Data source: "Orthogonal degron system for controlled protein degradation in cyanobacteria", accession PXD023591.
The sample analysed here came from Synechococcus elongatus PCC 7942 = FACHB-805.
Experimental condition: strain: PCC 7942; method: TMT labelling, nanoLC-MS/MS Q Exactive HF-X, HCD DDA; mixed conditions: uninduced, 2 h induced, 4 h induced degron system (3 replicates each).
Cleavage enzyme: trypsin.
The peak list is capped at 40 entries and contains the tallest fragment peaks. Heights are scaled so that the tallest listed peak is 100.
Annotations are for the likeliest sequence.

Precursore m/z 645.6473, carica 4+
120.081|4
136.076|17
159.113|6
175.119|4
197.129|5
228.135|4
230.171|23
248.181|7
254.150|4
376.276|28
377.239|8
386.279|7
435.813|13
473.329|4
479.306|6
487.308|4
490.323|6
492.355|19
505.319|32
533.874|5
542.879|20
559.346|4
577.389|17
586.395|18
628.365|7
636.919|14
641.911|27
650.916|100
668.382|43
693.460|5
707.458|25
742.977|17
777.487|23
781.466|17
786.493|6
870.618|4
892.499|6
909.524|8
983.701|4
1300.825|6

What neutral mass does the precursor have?
2578.560 Da. Working: subtract the proton mass 1.00728 from the m/z, then multiply by 4.

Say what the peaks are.
mz,ion
136.076,immonium Y
228.135,int. VQ
230.171,cleaved tag
376.276,y1
386.279,b3^2
435.813,b4^2
487.308,y2-H2O
492.355,b5^2
505.319,y2
533.874,b6-H2O^2
542.879,b6^2
577.389,b7-H2O^2
586.395,b7^2
641.911,b8-H2O^2
650.916,b8^2
668.382,y3
707.458,b9^2
742.977,b10^2
777.487,b11-H2O^2
781.466,y4
786.493,b11^2
870.618,b4
892.499,y5-NH3
909.524,y5
983.701,b5
1300.825,b8

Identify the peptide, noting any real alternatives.
(tmt)-K(tmt)LAVLTSEIASVQLYEK(tmt), probability 99%